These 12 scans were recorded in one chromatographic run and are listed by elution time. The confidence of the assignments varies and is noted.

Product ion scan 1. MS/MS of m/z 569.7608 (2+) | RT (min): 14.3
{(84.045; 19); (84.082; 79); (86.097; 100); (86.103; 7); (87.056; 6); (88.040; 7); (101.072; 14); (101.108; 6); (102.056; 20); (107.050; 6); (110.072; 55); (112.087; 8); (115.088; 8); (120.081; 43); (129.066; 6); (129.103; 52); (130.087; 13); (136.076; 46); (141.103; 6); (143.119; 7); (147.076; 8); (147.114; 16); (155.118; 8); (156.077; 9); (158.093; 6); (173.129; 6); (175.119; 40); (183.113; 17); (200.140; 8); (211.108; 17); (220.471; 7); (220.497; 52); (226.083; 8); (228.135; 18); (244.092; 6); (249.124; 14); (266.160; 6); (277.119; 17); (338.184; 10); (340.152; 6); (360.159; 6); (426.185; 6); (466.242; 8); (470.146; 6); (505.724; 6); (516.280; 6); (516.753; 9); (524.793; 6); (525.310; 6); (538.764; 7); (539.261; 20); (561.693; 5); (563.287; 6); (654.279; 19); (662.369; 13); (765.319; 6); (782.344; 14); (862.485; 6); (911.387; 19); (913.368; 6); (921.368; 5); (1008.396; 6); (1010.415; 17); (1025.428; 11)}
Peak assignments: y_1 +R = 175.12 | y_2 +Y = 338.18 | y_4 +NS = 539.26 | y_5 +D = 654.28 | y_6 +Q = 782.34 | y_7 +E = 911.39 | y_8 +N = 1025.43 | b_2 +LN = 228.14 | y_1-NH3 = 158.09 | y_6-NH3 = 765.32 | y_8-NH3 = 1008.40 | b_2-NH3 = 211.11 | b_3-NH3 = 340.15 | a_2 = 200.14 | immonium E-H2O = 84.05 | immonium L/I = 86.10 | immonium N = 87.06 | immonium D = 88.04 | immonium Q = 101.07 | immonium E = 102.06 | immonium R-NH3 = 112.09 | immonium Y = 136.08
Potential peptides:
- LNEQDNSYR (confidence 99%)
Precursor mass error: +1.7 ppm | Intensity explained: 42% | Bond coverage: 7 of 8 | Source protein: WD repeat-containing protein, putative (PF3D7_0321800, O97292) | Taxon: Plasmodium falciparum | Neutral mass: 1137.507 Da

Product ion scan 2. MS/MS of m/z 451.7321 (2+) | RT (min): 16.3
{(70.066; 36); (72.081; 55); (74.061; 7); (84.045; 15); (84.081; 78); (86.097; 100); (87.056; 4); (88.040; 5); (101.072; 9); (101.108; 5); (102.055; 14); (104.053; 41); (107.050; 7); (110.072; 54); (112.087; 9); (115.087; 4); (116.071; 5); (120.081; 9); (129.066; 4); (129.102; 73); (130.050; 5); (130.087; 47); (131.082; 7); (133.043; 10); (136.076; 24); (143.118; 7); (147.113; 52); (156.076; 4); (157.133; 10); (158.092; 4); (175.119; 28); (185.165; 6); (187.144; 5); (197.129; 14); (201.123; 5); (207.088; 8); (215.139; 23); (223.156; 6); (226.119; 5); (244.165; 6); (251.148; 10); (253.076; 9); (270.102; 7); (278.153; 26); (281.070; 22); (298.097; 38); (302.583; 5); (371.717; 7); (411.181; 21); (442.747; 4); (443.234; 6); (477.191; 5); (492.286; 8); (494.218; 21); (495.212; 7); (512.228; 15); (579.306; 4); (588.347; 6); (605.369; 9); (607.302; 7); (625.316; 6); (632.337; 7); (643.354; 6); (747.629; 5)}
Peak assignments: y_1 +K = 147.11 | y_2 +M = 278.15 | y_4 +TI = 492.29 | y_5 +L = 605.37 | y_6(2+) +H = 371.72 | b_2 +C[Carbamidomethyl]H = 298.10 | b_3 +L = 411.18 | b_4 +T = 512.23 | b_5 +I = 625.32 | y_1-H2O = 129.10 | y_1-NH3 = 130.09 | y_5-NH3 = 588.35 | b_4-H2O = 494.22 | b_5-H2O = 607.30 | a_1 = 133.04 | a_2 = 270.10 | internal-LT-CO = 187.14 | internal-LT-H2O = 197.13 | internal-LT = 215.14 | internal-HL-CO = 223.16 | internal-HL = 251.15 | immonium T = 74.06 | immonium K-NH3 = 84.08 | immonium L/I = 86.10 | immonium K = 101.11 | immonium M = 104.05 | immonium H = 110.07
Potential peptides:
- C[Carbamidomethyl]HLTIMK (confidence 99%)
Precursor mass error: -1.9 ppm | Intensity explained: 65% | Bond coverage: 6 of 6 | Source protein: Ribosomal protein S27a, putative (PF3D7_1402500, Q8IM64) | Taxon: Plasmodium falciparum | Neutral mass: 901.450 Da

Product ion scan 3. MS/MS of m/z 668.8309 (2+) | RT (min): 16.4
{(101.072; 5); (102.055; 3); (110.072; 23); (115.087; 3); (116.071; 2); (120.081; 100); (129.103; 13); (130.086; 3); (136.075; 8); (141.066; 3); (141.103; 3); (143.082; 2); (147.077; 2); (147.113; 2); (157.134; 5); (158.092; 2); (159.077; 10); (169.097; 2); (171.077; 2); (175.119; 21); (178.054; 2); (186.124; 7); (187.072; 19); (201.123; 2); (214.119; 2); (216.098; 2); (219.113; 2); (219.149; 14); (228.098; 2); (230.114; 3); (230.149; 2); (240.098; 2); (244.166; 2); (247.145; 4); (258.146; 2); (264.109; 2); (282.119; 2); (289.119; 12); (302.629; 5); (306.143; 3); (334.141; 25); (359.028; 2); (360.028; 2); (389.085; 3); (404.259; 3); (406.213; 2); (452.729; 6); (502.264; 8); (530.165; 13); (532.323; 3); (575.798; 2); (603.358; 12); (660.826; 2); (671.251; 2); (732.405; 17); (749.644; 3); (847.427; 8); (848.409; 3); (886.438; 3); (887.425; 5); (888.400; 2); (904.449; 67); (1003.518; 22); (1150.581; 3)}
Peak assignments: y_1 +R = 175.12 | y_3 +TK = 404.26 | y_4 +Q = 532.32 | y_5 +A = 603.36 | y_6 +E = 732.41 | y_7 +D = 847.43 | y_8 +G = 904.45 | y_8(2+) = 452.73 | y_9 +V = 1003.52 | y_9(2+) = 502.26 | y_10 +F = 1150.58 | y_10(2+) = 575.80 | b_2 +DA = 187.07 | b_3 +F = 334.14 | y_1-NH3 = 158.09 | y_8-H2O = 886.44 | y_8-NH3 = 887.43 | a_2 = 159.08 | a_3 = 306.14 | internal-AF = 219.11 | internal-FV-CO = 219.15 | internal-QT = 230.11 | internal-TK = 230.15 | internal-FV = 247.15 | immonium Q = 101.07 | immonium E = 102.06 | immonium F = 120.08
Potential peptides:
- DAFVGDEAQTKR (confidence 99%)
Precursor mass error: +4.0 ppm | Intensity explained: 71% | Bond coverage: 9 of 11 | Source protein: Actin-1 (ACT1, Q8I4X0) | Taxon: Plasmodium falciparum | Neutral mass: 1335.647 Da

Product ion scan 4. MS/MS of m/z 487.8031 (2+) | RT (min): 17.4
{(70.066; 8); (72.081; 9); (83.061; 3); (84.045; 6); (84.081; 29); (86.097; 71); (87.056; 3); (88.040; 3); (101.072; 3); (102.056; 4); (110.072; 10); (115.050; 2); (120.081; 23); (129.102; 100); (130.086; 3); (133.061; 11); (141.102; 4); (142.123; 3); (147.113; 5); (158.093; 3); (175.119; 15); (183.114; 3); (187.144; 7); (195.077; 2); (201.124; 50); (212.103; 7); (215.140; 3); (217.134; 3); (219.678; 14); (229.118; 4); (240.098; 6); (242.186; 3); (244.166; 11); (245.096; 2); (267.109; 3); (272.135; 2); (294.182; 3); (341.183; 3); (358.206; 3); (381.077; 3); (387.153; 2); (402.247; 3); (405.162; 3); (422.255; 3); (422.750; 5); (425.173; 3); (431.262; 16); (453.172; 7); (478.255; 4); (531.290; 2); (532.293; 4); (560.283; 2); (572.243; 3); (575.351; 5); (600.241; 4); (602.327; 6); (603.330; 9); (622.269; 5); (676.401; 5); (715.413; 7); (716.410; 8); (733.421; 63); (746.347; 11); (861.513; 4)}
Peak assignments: y_1 +R = 175.12 | y_5 = 575.35 | y_6 +T = 676.40 | y_7 +G = 733.42 | y_8 +K = 861.51 | y_8(2+) = 431.26 | b_2 +IK = 242.19 | y_1-NH3 = 158.09 | y_3-NH3 = 358.21 | y_7-H2O = 715.41 | y_8-H2O(2+) = 422.26 | y_8-NH3(2+) = 422.75 | immonium K-NH3 = 84.08 | immonium L/I = 86.10
Potential peptides:
- IKGTSLSIR (confidence 85%)
Precursor mass error: -0.4 ppm | Intensity explained: 37% | Bond coverage: 5 of 8 | Source protein: Alpha-2-macroglobulin (A2M, Q7SIH1) | Taxon: Bos taurus | Neutral mass: 973.592 Da

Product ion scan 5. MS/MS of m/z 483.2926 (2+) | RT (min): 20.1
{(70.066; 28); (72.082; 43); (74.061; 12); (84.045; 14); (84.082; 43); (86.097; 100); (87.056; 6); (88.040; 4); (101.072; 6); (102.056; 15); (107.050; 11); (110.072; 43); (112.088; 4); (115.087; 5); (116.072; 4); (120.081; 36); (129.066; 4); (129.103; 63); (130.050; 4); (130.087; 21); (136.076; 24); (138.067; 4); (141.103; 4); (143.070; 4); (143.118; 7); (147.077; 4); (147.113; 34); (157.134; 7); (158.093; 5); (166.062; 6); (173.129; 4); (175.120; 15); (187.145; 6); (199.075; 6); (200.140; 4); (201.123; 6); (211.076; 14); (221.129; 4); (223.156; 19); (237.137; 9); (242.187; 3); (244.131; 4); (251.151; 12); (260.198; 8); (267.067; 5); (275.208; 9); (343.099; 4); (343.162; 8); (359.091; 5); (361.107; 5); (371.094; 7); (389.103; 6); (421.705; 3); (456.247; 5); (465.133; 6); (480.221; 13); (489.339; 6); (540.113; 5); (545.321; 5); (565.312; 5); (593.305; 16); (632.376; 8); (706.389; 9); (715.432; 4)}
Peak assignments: y_1 +K = 147.11 | y_2 +I = 260.20 | y_6 = 715.43 | b_2 +HI = 251.15 | b_4 +ND = 480.22 | b_5 +I = 593.31 | b_6 +I = 706.39 | y_1-H2O = 129.10 | y_1-NH3 = 130.09 | y_2-H2O = 242.19 | a_2 = 223.16 | a_5 = 565.31 | internal-IND = 343.16 | internal-INDI = 456.25 | immonium K-NH3 = 84.08 | immonium L/I = 86.10 | immonium N = 87.06 | immonium D = 88.04 | immonium H = 110.07
Potential peptides:
- HINDIIIK (confidence 65%)
Neutral mass: 964.571 Da

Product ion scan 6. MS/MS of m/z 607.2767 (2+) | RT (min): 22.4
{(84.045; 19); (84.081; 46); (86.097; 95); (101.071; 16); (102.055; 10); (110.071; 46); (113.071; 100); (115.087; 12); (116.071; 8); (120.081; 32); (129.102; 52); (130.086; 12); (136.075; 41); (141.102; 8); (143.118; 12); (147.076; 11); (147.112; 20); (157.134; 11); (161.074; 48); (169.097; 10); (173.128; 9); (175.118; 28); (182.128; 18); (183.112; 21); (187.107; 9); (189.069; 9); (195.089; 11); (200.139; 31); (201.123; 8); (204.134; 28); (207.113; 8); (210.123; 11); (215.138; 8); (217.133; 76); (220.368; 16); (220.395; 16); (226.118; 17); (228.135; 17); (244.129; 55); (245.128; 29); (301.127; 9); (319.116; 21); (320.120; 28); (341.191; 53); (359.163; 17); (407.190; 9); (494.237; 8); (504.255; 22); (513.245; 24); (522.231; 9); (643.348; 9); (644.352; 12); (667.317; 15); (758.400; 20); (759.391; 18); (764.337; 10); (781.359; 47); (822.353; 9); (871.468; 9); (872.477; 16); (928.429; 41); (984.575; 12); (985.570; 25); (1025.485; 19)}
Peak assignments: y_1 +K = 147.11 | y_2 +G = 204.13 | y_3 +H = 341.19 | y_4 +Y = 504.26 | y_5 +Y = 667.32 | y_6 +N = 781.36 | y_7 +F = 928.43 | y_8 +P = 1025.49 | y_8(2+) = 513.25 | b_2 +GM = 189.07 | y_1-H2O = 129.10 | y_1-NH3 = 130.09 | y_2-NH3 = 187.11 | y_6-NH3 = 764.34 | a_2 = 161.07 | internal-PFNY = 522.23 | internal-PFNYYH = 822.35 | immonium K-NH3 = 84.08 | immonium H = 110.07 | immonium F = 120.08 | immonium Y = 136.08
Potential peptides:
- GMPFNYYHGK (confidence 99%)
Precursor mass error: +0.2 ppm | Intensity explained: 40% | Bond coverage: 8 of 9 | Source protein: 60S ribosomal protein L21 (PF3D7_1426000, Q8ILK3) | Taxon: Plasmodium falciparum | Neutral mass: 1212.539 Da

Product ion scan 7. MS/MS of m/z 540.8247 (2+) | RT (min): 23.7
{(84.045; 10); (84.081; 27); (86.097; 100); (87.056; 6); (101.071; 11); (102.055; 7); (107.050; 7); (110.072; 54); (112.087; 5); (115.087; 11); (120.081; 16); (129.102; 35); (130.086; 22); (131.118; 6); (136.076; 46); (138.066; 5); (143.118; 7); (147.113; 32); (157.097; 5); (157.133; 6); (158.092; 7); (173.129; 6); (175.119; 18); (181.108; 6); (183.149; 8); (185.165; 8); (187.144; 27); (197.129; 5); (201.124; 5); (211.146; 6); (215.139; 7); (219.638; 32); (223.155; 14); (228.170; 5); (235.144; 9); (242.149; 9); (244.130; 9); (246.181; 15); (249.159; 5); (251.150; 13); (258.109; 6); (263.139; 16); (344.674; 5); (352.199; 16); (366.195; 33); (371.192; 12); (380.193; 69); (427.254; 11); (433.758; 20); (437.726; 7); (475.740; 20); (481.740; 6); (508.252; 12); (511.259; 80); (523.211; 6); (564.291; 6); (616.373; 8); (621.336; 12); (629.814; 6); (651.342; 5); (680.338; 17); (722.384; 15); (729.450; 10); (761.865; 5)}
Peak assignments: y_1 +K = 147.11 | y_2 +V = 246.18 | y_6 = 616.37 | y_7 +I = 729.45 | y_8(2+) +H = 433.76 | b_2 +TL = 215.14 | b_3 +H = 352.20 | b_6 +IDA = 651.34 | b_7 +A = 722.38 | y_1-H2O = 129.10 | y_1-NH3 = 130.09 | y_2-H2O = 228.17 | b_2-H2O = 197.13 | a_2 = 187.14 | internal-DAA = 258.11 | internal-IDAA = 371.19 | immonium K-NH3 = 84.08 | immonium L/I = 86.10 | immonium H = 110.07
Potential peptides:
- TLHIDAAIVK (confidence 99%)
Precursor mass error: +0.9 ppm | Intensity explained: 41% | Bond coverage: 7 of 9 | Source protein: Cullin-like protein, putative (PF3D7_0629800, C6KTD3) | Taxon: Plasmodium falciparum | Neutral mass: 1079.635 Da

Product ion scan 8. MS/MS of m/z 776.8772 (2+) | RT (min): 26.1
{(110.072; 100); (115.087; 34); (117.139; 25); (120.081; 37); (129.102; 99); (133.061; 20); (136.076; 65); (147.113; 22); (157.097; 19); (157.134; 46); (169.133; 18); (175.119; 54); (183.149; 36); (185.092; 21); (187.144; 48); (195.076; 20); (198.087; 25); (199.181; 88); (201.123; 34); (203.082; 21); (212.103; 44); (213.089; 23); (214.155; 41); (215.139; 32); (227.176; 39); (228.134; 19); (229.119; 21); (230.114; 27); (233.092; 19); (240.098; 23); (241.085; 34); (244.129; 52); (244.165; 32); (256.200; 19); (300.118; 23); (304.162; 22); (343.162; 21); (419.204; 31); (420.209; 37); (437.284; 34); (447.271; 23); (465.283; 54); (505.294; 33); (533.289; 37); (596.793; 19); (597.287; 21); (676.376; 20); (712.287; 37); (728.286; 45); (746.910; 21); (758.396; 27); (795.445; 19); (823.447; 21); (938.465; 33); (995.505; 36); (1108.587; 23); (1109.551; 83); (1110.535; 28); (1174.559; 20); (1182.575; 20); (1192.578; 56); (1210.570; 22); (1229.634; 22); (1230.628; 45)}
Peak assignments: no ion series assigned
Potential peptides: no reliable match
Neutral mass: 1551.740 Da

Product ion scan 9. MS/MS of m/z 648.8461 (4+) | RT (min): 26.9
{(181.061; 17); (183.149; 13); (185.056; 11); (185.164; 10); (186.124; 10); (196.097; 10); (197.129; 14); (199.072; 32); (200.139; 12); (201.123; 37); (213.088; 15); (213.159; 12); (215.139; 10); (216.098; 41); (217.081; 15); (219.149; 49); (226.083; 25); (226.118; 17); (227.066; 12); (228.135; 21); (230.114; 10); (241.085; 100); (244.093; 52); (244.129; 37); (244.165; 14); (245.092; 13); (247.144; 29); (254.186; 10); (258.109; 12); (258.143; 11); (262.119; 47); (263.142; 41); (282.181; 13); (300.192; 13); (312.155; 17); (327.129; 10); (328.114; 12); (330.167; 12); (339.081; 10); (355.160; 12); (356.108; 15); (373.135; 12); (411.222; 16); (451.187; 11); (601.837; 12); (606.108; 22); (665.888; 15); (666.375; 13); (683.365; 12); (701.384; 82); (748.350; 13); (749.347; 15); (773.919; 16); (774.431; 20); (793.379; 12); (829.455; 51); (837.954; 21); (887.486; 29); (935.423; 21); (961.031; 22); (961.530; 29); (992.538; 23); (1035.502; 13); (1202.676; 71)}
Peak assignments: y_6 = 701.38 | y_8 +YK = 992.54 | y_10 +PI = 1202.68 | y_10(2+) = 601.84 | y_11(2+) +K = 665.89 | y_13(2+) +TD = 773.92 | y_14(2+) +Q = 837.95 | y_15(2+) +V = 887.49 | y_16(2+) +F = 961.03 | b_2 +NE = 244.09 | b_3 +E = 373.14 | y_6-H2O = 683.37 | y_14-NH3(2+) = 829.46 | b_2-H2O = 226.08 | b_2-NH3 = 227.07 | b_3-NH3 = 356.11 | a_2 = 216.10 | internal-SLV-H2O = 282.18 | internal-SLV = 300.19 | internal-ESL-H2O = 312.16 | internal-ESL = 330.17 | internal-PEQ = 355.16 | y_16(2+) iso1 = 961.53
Potential peptides:
- NEESLVFVQTDKPIYKPEQTVK (confidence 90%)
Precursor mass error: +2.7 ppm | Intensity explained: 43% | Bond coverage: 10 of 21 | Source protein: Alpha-2-macroglobulin (A2M, Q7SIH1) | Taxon: Bos taurus | Neutral mass: 2591.355 Da

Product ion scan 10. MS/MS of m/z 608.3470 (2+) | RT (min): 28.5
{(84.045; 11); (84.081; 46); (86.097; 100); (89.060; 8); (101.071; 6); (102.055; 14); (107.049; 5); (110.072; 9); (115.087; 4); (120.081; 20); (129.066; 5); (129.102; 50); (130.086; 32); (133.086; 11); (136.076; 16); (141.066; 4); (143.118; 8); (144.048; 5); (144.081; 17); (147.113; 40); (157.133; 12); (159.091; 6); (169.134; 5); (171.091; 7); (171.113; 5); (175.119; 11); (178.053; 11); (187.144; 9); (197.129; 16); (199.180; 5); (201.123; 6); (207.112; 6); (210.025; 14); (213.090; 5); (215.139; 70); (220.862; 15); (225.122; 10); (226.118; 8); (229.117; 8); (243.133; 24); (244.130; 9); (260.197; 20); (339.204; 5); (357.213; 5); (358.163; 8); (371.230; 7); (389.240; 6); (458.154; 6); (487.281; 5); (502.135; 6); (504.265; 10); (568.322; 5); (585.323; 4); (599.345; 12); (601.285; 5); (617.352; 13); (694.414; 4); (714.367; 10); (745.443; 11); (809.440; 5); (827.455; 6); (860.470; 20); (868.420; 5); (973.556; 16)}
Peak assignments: y_1 +K = 147.11 | y_2 +L = 260.20 | y_3 +E = 389.24 | y_4 +D = 504.27 | y_5 +L = 617.35 | y_6 +K = 745.44 | y_7 +D = 860.47 | y_8 +L = 973.56 | y_8(2+) = 487.28 | b_2 +EL = 243.13 | b_5 +LDK = 599.35 | b_7 +LD = 827.46 | y_1-H2O = 129.10 | y_1-NH3 = 130.09 | y_3-H2O = 371.23 | b_2-H2O = 225.12 | b_6-H2O = 694.41 | b_7-H2O = 809.44 | a_1 = 102.06 | a_2 = 215.14 | internal-LD-CO = 201.12 | internal-LD = 229.12 | internal-DK = 244.13 | internal-LDK = 357.21 | internal-LDE = 358.16 | immonium E-H2O = 84.05 | immonium K-NH3 = 84.08 | immonium L/I = 86.10
Potential peptides:
- ELLDKLDELK (confidence 99%)
Precursor mass error: +3.0 ppm | Intensity explained: 65% | Bond coverage: 8 of 9 | Neutral mass: 1214.679 Da

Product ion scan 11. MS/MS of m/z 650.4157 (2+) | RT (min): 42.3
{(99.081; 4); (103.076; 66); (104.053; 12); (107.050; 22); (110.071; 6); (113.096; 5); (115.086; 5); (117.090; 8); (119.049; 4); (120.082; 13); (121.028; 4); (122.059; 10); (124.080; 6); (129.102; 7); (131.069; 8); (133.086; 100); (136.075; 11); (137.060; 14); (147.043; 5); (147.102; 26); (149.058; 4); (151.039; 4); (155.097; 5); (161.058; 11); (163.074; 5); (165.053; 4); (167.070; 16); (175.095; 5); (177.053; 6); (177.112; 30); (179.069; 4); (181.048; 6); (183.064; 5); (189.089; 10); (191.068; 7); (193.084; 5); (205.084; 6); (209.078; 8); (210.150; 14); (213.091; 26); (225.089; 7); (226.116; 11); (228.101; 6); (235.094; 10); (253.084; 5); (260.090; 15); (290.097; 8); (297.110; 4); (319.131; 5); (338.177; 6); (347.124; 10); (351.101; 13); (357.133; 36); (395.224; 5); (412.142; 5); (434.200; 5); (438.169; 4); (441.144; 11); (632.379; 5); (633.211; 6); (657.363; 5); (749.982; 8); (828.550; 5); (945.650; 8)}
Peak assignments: no ion series assigned
Potential peptides: unidentified
Neutral mass: 1298.817 Da

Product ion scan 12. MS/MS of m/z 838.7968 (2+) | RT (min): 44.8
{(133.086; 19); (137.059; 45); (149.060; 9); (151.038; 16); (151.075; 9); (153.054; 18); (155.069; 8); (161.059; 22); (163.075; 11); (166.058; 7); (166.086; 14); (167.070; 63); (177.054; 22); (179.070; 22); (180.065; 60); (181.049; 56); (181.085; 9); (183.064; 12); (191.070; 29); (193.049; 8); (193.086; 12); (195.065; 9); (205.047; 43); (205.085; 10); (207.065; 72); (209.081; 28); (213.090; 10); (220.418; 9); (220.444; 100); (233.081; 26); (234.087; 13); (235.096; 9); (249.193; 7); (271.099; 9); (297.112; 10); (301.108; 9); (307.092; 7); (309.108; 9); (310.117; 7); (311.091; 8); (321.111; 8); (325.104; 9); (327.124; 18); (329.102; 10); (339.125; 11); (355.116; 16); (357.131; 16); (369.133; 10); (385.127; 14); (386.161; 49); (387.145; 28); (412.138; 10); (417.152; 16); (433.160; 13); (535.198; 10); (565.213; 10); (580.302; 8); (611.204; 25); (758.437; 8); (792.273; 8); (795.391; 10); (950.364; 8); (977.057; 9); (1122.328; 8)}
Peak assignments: no ion series assigned
Potential peptides: none found
Neutral mass: 1675.579 Da

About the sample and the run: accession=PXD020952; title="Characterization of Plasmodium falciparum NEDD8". The analysed material came from Plasmodium falciparum D10. Experimental condition: strain: D10; material: asexual erythrocytic stage parasites (saponin-isolated); genotype: expressing HA-tagged PfNEDD8; treatment: anti-HA immunoprecipitation; medium: RPMI1640-albumax in human erythrocytes; time: asynchronous culture; extract: anti-HA immunoprecipitate, in-gel trypsin digest. Proteolysis: trypsin. The measurements used Q Exactive HF as the mass spectrometer and HCD for fragmentation.